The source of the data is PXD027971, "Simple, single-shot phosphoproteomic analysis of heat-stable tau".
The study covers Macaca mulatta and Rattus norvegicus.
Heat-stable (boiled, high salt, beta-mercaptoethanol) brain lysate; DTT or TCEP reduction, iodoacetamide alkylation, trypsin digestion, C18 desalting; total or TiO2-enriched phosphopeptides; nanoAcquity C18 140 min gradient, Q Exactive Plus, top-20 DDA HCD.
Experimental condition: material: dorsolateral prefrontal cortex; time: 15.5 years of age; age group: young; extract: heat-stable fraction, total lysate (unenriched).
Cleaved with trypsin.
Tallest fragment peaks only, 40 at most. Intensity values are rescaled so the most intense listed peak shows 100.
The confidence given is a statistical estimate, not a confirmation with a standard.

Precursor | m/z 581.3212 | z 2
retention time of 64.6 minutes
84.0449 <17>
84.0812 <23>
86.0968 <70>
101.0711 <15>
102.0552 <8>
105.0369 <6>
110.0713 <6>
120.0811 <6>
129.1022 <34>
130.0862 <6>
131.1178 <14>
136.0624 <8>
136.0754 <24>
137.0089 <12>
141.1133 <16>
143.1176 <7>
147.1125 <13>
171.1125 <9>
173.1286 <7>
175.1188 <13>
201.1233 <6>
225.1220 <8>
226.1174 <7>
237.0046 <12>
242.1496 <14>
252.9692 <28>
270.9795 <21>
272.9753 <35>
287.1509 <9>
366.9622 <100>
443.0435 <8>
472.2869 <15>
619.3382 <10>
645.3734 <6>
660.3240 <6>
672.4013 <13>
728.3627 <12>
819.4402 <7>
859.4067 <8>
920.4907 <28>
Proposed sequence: IQTTVTELQ[Deamidated]K (confidence 0.80)
Measured neutral mass: 1160.628 Da
Interpreted peaks: y1 = 147.11 | y7 = 819.44 | y8 = 920.49 | b2 = 242.15 | y1-H2O = 129.10 | y1-NH3 = 130.09 | b2-NH3 = 225.12 | imm(E-H2O) = 84.04 | imm(K-NH3) = 84.08 | imm(L/I) = 86.10 | imm(Q) = 101.07 | imm(E) = 102.06